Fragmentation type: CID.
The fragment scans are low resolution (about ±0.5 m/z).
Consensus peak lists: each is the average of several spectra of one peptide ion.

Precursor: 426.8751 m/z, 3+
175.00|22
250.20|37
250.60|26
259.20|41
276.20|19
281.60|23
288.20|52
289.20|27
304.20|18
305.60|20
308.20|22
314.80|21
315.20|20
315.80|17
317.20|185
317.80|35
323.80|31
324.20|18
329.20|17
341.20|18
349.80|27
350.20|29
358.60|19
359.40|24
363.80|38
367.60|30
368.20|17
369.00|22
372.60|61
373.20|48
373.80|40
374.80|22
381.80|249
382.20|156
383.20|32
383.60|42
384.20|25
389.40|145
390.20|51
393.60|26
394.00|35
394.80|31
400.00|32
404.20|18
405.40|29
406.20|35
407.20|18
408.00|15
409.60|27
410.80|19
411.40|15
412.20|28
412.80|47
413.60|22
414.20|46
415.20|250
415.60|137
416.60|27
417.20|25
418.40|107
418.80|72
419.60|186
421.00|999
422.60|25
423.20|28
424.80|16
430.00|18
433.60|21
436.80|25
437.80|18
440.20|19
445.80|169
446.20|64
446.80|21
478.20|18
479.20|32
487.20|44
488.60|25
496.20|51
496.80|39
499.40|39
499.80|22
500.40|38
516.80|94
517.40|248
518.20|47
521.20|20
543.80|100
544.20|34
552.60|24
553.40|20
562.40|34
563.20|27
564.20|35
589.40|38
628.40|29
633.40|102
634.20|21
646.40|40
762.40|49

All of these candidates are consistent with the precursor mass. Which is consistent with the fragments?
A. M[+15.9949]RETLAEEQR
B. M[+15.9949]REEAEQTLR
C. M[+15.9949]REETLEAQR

B
Ion matches (b and y): 9 for A, 20 for B and 10 for C.

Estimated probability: 99%
Assigned peaks:
- 288.20: y2
- 317.20: b5^2
- 381.80: b6^2
- 389.40: y3
- 390.20: y3 isotope
- 421.00: precursor-18^3
- 445.80: b7^2
- 517.40: y4
- 543.80: b9-18^2
- 562.40: b4
- 633.40: b5
- 646.40: y5
- 762.40: b6